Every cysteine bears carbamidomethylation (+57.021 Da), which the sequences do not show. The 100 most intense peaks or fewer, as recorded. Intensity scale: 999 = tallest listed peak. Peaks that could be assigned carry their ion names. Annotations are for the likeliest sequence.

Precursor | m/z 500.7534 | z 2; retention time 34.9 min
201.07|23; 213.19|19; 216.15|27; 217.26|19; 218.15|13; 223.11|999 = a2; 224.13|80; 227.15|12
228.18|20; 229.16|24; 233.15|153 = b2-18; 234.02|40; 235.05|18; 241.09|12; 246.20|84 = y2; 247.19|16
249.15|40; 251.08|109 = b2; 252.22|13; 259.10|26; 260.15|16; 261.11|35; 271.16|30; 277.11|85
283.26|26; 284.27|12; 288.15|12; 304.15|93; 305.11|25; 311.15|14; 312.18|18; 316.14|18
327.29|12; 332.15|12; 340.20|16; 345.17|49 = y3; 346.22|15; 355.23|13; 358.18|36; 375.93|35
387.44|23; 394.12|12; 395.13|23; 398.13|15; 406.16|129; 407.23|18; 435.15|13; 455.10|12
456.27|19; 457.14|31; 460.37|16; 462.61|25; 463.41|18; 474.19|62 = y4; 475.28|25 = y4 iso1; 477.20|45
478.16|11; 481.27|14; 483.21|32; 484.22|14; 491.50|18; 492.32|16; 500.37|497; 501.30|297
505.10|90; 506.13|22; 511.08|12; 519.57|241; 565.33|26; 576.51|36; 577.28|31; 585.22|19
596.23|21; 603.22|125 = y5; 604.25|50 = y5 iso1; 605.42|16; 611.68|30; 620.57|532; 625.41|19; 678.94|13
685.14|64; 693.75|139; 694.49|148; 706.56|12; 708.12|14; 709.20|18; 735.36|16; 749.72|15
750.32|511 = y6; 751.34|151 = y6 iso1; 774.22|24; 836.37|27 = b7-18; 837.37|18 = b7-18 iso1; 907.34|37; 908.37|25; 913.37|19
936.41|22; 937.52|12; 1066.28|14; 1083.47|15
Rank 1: SYFEEVVK (99%)
Error: +0.9 ppm; Share of listed intensity explained: 38%; Species: Bacillus subtilis; Order not fixed by the main ion series: S1-Y2, V7-K8

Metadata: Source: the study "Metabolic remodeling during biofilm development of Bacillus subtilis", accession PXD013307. Taxon: Bacillus subtilis subsp. subtilis NCIB 3610 = ATCC 6051 = DSM 10. Sample details: strain: NCIB 3610; material: pellicle biofilm cells; time: 32 h. Proteolysis was carried out with trypsin. Fragmentation = HCD. Fragment tolerance: 0.5 m/z.